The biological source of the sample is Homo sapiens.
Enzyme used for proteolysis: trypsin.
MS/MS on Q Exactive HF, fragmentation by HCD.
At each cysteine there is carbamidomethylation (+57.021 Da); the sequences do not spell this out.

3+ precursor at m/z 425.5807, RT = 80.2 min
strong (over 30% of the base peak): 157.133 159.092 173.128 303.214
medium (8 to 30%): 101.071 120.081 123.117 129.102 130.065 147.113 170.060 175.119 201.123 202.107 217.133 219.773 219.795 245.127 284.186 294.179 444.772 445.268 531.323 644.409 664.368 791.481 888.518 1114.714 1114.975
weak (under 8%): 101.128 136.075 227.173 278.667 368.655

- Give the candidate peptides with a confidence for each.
  SLWPFLIDKR
Confidence: very high, 99%
Other possibilities: nothing close

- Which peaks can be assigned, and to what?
  - 120.08: F immonium
- 159.09: W immonium
- 173.13: a2
- 175.12: y1
- 201.12: b2
- 217.13: internal PF-CO
- 245.13: internal PF
- 303.21: y2
- 444.77: y7 2+
- 531.32: y4
- 644.41: y5
- 791.48: y6
- 888.52: y7

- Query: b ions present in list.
  b2.